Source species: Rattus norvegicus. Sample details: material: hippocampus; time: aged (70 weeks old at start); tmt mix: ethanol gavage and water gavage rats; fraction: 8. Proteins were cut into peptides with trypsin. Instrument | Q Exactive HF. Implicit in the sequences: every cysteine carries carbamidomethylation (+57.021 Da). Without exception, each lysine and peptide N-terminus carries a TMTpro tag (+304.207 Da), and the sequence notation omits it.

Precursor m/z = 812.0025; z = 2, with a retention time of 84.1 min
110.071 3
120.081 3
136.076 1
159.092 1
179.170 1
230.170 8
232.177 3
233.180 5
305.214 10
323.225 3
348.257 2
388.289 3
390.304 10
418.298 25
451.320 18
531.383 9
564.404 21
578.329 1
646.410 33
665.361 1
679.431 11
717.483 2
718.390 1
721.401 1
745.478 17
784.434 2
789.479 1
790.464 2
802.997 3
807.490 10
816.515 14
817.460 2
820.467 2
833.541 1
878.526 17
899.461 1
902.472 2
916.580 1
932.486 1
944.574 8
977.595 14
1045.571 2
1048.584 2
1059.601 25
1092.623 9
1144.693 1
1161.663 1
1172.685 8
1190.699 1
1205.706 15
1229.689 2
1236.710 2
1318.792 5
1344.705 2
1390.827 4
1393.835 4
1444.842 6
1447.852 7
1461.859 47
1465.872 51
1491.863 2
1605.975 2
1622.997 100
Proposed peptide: ILDVAQDLK
Posterior probability: 0.99
PTMs: only the fixed ones
Formula: C61[13C]14H129N13[15N]4O21
Calculated mass: 1621.9900 Da
Precursor mass error: +0.3 ppm
Cleavages seen: 8 of 8
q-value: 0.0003
Identified fragments: 305.214 = whole tag, 390.304 = a1, 418.298 = b1, 451.320 = y1, 531.383 = b2, 564.404 = y2, 646.410 = b3, 679.431 = y3, 717.483 = a4, 745.478 = b4, 789.479 = y4-H2O, 790.464 = y4-NH3, 802.997 = p-H2O 2+, 807.490 = y4, 816.515 = b5, 878.526 = y5, 916.580 = a6, 944.574 = b6, 977.595 = y6, 1059.601 = b7, 1092.623 = y7, 1144.693 = a8, 1172.685 = b8, 1205.706 = y8, 1622.997 = p